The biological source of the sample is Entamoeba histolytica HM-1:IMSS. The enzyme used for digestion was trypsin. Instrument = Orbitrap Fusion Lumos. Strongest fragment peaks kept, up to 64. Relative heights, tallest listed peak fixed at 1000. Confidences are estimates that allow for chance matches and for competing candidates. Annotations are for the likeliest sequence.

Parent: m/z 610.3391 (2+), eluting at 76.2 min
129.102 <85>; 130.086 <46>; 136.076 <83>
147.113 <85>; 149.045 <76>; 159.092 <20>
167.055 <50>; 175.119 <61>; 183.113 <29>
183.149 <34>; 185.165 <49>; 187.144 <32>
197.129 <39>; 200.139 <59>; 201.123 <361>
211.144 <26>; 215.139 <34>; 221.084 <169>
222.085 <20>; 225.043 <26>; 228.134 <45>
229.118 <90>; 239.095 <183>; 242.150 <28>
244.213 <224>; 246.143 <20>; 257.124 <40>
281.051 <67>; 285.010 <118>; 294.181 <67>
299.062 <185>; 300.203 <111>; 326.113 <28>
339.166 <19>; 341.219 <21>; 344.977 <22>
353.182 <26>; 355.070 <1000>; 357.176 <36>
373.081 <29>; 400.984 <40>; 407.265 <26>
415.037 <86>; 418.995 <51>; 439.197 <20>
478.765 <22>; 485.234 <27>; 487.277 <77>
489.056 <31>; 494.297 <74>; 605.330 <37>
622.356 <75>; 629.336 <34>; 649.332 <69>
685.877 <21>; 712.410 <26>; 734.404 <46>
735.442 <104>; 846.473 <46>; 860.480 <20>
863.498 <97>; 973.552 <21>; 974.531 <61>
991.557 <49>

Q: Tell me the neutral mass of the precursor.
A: First m/z − 1.00728, then × 2: 1218.664 Da.

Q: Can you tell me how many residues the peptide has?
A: The peptide has 10 residues.

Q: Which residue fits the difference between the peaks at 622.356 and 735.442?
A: The peaks are 113.086 apart, matching leucine or isoleucine (L/I) with residue mass 113.084.

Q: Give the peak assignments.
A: 129.102 -> y1-18 | 130.086 -> y1-17 | 147.113 -> y1 | 201.123 -> a2 | 229.118 -> b2 | 294.181 -> y2 | 339.166 -> b3-18 | 357.176 -> b3 | 407.265 -> y3 | 485.234 -> b4 | 487.277 -> y8-18^2 | 494.297 -> y4 | 605.330 -> y5-17 | 622.356 -> y5 | 735.442 -> y6 | 846.473 -> y7-17 | 863.498 -> y7 | 973.552 -> y8-18 | 974.531 -> y8-17 | 991.557 -> y8

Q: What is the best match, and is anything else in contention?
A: {"DLQQIQSLFK": 0.99}